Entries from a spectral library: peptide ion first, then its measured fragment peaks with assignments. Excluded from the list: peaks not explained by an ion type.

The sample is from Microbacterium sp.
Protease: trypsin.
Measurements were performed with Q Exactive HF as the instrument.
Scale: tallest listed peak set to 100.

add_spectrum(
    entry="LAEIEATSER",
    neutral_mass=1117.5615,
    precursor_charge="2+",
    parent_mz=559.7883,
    masses=[86.097, 157.133, 185.128, 314.171, 492.241, 563.276, 692.321, 805.406, 934.450],
    heights=[63, 71, 63, 67, 20, 32, 100, 57, 28],
    annotation=["L/I immonium", "a2", "b2", "b3", "y4", "y5", "y6", "y7", "y8"]
)
Certainty: 0.99

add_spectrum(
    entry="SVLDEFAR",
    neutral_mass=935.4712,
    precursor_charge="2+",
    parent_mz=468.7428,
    masses=[72.082, 86.097, 102.055, 120.081, 159.113, 175.119, 187.108, 393.223, 522.267, 637.296, 750.371],
    heights=[7, 75, 19, 5, 100, 6, 31, 5, 19, 14, 32],
    annotation=["V immonium", "L/I immonium", "E immonium", "F immonium", "a2", "y1", "b2", "y3", "y4", "y5", "y6"]
)
Certainty: 0.99

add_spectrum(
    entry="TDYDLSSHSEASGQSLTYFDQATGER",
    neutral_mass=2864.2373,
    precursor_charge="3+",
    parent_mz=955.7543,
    masses=[217.082, 279.096, 361.185, 462.229, 533.269, 644.307, 661.326, 776.350, 923.424, 1086.484, 1135.456, 1187.539, 1206.494, 1300.613, 1387.647],
    heights=[12, 7, 10, 27, 9, 8, 42, 54, 82, 90, 13, 100, 24, 12, 10],
    annotation=["b2", "internal DY", "y3", "y4", "y5", "y6-NH3", "y6", "y7", "y8", "y9", "b10", "y10", "b11", "y11", "y12"]
)
Certainty: 0.99

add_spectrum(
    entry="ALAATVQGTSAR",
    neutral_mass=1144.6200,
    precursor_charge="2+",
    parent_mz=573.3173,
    masses=[86.097, 101.071, 157.134, 175.119, 185.129, 226.119, 244.129, 256.166, 299.207, 327.203, 333.189, 410.241, 491.256, 509.311, 602.289, 619.316, 718.383, 819.430, 890.468, 943.489, 961.506],
    heights=[31, 5, 85, 7, 100, 12, 7, 58, 7, 4, 11, 5, 46, 4, 5, 68, 45, 63, 43, 5, 52],
    annotation=["L/I immonium", "Q immonium", "a2", "y1", "b2", "internal AAT-H2O", "internal AAT", "b3", "a4", "b4", "y3", "b5-H2O", "y5", "b6-H2O", "y6-NH3", "y6", "y7", "y8", "y9", "y10-H2O", "y10"]
)
Certainty: 0.99

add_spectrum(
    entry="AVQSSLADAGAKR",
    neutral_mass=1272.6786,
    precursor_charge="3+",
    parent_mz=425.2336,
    masses=[101.071, 143.118, 171.112, 175.119, 251.659, 431.271, 502.313, 617.332, 688.371, 801.448],
    heights=[32, 100, 27, 29, 17, 17, 35, 19, 33, 11],
    annotation=["Q immonium", "a2", "b2", "y1", "y5^2", "y4", "y5", "y6", "y7", "y8"]
)
Certainty: 0.99

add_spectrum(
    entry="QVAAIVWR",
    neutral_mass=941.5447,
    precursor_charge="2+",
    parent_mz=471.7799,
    masses=[72.082, 84.045, 86.097, 175.119, 200.140, 210.123, 282.145, 344.170, 361.199, 460.268, 462.775, 573.349, 644.388, 715.426],
    heights=[11, 9, 18, 20, 48, 34, 16, 12, 29, 46, 10, 49, 15, 100],
    annotation=["V immonium", "Q-NH3 immonium", "L/I immonium", "y1", "a2", "b2-H2O", "b3-NH3", "y2-NH3", "y2", "y3", "precursor-H2O^2", "y4", "y5", "y6"]
)
Certainty: 0.99